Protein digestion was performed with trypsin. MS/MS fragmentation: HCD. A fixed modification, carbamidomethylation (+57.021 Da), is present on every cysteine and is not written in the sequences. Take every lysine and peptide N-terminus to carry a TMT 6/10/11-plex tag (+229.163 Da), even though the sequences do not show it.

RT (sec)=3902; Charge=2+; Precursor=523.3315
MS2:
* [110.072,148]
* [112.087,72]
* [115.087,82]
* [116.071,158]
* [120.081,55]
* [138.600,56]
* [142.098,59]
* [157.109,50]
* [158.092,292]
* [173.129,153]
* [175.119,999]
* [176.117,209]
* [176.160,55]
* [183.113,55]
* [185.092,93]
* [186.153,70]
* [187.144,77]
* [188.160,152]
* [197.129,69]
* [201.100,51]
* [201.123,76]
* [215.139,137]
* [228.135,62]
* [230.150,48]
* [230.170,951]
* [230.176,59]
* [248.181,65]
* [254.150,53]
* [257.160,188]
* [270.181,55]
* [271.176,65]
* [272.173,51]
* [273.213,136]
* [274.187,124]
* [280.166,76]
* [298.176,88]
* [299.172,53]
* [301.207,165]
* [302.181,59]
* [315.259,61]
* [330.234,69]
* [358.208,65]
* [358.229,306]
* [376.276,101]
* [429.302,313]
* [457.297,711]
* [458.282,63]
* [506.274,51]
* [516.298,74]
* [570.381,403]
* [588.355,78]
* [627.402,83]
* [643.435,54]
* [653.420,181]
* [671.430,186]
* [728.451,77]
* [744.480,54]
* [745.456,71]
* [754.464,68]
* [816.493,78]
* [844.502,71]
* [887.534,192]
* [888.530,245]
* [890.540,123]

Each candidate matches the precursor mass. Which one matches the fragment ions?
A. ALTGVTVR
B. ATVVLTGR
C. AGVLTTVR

Option C. Number of matched b and y ions: 5 for A, 3 for B and 8 for C.

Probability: 0.99
Peak identities:
175.119  y1
230.170  tag ion
457.297  b3
570.381  b4
429.302  a3
358.229  b2
158.092  y1-NH3
257.160  y2-NH3
671.430  b5
653.420  b5-H2O
301.207  b1
173.129  int TV-CO
215.139  int LT
273.213  a1
274.187  y2
187.144  int LT-CO
201.123  int TV
112.087  imm R-NH3
745.456  y7
330.234  a2
197.129  int LT-H2O
754.464  b6-H2O
358.208  y3-NH3
183.113  int TV-H2O
270.181  int GVL
643.435  a5
157.109  y1-H2O